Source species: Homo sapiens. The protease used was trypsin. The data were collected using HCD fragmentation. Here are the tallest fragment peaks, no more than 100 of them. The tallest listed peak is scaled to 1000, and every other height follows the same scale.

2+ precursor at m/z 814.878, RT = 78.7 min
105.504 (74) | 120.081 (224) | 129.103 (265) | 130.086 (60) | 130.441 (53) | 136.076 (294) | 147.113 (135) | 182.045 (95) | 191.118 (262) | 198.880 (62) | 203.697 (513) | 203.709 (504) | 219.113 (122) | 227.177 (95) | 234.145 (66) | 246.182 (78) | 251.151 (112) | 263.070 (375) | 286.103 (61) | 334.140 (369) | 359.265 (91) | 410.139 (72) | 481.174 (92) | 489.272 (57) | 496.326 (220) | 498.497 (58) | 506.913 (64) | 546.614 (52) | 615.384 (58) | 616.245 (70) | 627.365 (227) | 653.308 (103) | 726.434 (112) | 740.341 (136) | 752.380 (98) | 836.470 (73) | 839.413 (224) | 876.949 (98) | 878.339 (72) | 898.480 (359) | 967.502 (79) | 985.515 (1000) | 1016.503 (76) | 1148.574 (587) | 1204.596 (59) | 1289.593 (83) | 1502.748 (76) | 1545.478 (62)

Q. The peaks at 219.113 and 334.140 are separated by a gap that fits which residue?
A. Observed 115.027, residue mass 115.027, matched to aspartate (D).

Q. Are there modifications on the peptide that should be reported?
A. Yes, the peptide bears oxidation on M4.

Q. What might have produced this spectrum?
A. AFDM(ox)YSGDVMHLVK (very high)

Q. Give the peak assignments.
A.
985.52,y9
1148.57,y10
263.07,internal-DM(ox)
334.14,b3
898.48,y8
136.08,immonium Y
129.10,y1-H2O
191.12,a2
627.37,y5
120.08,immonium F
496.33,y4
147.11,y1
219.11,b2
726.43,y6
251.15,internal-HL
481.17,b4
359.27,y3
967.50,y9-H2O
246.18,y2
410.14,internal-FDM(ox)
130.09,y1-NH3

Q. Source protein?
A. Protein FAM3D (FAM3D, Q96BQ1), residues 118 to 131.

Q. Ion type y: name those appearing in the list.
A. y1, y2, y3, y4, y5, y6, y8, y9 and y10.